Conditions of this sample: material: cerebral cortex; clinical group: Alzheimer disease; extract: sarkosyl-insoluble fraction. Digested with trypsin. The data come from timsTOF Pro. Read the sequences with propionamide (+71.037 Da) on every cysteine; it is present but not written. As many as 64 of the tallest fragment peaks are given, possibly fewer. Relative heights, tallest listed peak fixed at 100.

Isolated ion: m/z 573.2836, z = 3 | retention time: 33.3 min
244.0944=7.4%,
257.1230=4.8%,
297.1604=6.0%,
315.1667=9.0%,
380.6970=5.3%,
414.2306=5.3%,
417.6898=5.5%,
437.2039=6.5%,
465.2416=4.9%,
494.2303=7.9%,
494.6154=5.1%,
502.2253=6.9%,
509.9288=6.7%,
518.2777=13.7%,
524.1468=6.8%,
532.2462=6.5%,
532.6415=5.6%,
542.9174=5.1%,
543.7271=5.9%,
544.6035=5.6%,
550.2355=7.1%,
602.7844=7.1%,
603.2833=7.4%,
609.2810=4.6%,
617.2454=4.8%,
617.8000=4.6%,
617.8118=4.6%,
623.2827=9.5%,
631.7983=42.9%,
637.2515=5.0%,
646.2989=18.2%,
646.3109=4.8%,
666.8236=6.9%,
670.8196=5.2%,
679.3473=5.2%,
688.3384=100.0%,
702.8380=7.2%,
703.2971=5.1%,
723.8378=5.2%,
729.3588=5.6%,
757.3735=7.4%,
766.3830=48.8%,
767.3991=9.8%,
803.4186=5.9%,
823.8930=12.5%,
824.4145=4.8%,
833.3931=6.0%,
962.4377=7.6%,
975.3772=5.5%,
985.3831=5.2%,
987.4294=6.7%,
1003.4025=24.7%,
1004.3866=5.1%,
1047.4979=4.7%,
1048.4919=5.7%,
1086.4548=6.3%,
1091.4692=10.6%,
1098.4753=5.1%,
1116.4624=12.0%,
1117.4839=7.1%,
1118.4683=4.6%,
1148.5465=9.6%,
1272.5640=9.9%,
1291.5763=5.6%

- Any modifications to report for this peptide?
  Yes. The peptide carries the following: deamidation on N2.

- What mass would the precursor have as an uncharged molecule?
  1716.829 Da [(m/z − 1.00728) × 3].

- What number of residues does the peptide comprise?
  Residue count: 15.

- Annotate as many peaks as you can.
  {"244.0944": "b3+", "315.1667": "y5-H2O++", "502.2253": "int TEDR", "518.2777": "y4+", "623.2827": "y10-NH3++", "631.7983": "y10++", "688.3384": "y11++", "729.3588": "y12-NH3++", "757.3735": "y13-H2O++", "766.3830": "y13++", "803.4186": "y6+", "823.8930": "y14++", "1047.4979": "y8+", "1048.4919": "y8+ 13C", "1148.5465": "y9+"}

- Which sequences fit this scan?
  AN(deam)GVLNTEDREEEIK
Chance of being right: 0.99

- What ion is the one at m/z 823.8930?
  m/z 823.8930 = y14++; the last 14 residues (NGVLNTEDREEEIK), charge 2+.

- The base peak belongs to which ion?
  The peak at m/z 688.3384 belongs to y11++, i.e. the last 11 residues (LNTEDREEEIK), charge 2+.

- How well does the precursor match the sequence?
  +7.2 ppm, based on a calculated m/z of 573.2795.